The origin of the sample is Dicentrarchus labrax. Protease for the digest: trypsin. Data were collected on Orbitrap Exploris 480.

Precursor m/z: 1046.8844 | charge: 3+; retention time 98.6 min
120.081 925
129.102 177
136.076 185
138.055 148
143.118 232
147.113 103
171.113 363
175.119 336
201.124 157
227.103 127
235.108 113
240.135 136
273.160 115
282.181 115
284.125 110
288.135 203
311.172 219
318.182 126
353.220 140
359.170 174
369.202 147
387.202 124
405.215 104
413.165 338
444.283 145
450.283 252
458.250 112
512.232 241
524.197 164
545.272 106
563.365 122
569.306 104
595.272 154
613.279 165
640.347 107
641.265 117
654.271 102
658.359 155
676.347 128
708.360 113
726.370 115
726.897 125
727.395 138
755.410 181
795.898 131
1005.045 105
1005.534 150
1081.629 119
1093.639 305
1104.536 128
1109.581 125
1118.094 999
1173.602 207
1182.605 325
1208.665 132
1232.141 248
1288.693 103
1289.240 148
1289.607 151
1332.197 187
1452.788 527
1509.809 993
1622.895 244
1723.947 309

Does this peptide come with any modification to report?
None.

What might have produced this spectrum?
VAFSASLVEPEGEVTLGPFDTNTTLIFKR [secure, 99%]

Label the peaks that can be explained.
120.08 = F immonium | 143.12 = a2 | 171.11 = b2 | 175.12 = y1 | 201.12 = internal-SL | 227.10 = internal-EP | 235.11 = internal-FS | 284.13 = internal-PEG | 318.18 = b3 | 387.20 = b4-18 | 405.22 = b4 | 413.17 = internal-EPEG | 450.28 = y3 | 545.27 = b6-18 | 563.37 = y4 | 613.28 = internal-PEGEVT | 658.36 = b7-18 | 726.90 = y12^2 | 727.40 = y12^2 iso1 | 755.41 = y13^2 | 1005.05 = y18^2 | 1093.64 = y9 | 1109.58 = y20-17^2 | 1118.09 = y20^2 | 1173.60 = y21-18^2 | 1182.61 = y21^2 | 1208.67 = y10 | 1232.14 = y22^2 | 1288.69 = y23^2 | 1332.20 = y24^2 | 1452.79 = y12 | 1509.81 = y13 | 1622.90 = y14 | 1723.95 = y15

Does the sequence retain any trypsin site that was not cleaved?
1 missed: after K28.